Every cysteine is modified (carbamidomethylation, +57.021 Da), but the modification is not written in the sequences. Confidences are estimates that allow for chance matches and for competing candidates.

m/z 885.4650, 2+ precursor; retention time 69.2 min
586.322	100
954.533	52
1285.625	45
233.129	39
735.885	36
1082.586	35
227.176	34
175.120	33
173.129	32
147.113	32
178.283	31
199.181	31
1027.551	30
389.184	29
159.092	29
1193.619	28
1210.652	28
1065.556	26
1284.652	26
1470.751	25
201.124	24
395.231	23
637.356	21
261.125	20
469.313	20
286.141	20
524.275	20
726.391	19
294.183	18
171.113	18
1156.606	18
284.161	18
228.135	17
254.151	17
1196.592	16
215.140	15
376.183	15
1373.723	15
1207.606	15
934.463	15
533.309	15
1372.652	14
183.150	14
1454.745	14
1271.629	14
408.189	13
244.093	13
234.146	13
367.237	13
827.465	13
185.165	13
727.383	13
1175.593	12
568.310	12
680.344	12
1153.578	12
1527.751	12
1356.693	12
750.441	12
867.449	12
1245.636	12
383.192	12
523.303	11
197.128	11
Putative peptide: LGEPYQQGFILETFK
Est. probability: 99%
Calculated mass: 1768.9036 Da; Error: +6.7 ppm; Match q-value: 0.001; Measured neutral mass: 1768.915 Da
Assignments: 147.11 y(1), 171.11 b(2), 294.18 y(2), 389.18 int(PYQ), 395.23 y(3), 524.28 y(4), 637.36 y(5), 727.38 y(12)-NH3++, 735.89 y(12)++, 750.44 y(6), 954.53 y(8), 1065.56 y(9)-NH3, 1082.59 y(9), 1193.62 y(10)-NH3, 1210.65 y(10), 1356.69 y(11)-NH3, 1373.72 y(11), 1470.75 y(12)

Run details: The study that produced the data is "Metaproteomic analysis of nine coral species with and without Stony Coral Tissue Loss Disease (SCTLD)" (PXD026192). Conditions of this sample: organism: Diploria labyrinthiformis; material: coral nubbin (tissue with skeleton). For digestion, trypsin was used. The instrument used was Orbitrap Fusion Lumos.